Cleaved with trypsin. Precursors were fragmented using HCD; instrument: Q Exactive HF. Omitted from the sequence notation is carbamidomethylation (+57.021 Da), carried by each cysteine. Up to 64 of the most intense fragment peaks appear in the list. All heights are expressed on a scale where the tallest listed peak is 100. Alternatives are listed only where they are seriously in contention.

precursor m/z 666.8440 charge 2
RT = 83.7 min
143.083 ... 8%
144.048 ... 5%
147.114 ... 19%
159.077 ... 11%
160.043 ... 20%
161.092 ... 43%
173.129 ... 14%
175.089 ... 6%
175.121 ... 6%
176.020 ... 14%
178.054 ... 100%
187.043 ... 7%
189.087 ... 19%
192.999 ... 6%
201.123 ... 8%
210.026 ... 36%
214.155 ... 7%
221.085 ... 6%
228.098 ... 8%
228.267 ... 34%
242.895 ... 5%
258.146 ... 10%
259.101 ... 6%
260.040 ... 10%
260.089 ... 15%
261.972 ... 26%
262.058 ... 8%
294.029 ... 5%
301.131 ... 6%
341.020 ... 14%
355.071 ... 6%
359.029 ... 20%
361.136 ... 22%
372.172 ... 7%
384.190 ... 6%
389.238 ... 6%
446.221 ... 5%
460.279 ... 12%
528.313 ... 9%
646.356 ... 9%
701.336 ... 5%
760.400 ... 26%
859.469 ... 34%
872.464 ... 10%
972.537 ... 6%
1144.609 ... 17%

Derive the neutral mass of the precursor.
The neutral mass is 1331.673 Da, from (m/z − 1.00728) × 2.

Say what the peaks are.
y1 at 147.114, a2 at 161.092, b2 at 189.087, b3-H2O at 228.098, y2-H2O at 258.146, int. SGD at 260.089, b4 at 361.136, y3 at 389.238, y4 at 460.279, y5 at 646.356, y6 at 760.400, y7 at 859.469, y10 at 1144.609

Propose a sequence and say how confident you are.
TSGDIVNWALEK
Confidence: 0.99

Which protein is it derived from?
Protein disulfide-isomerase A6 homolog (LOC112455728, A0A6J1PUS1, Temnothorax curvispinosus), residues 258 to 269; the same sequence is also encoded elsewhere (other genes: 1).

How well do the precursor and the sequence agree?
With a calculated m/z of 666.8433, the error comes to +1.0 ppm.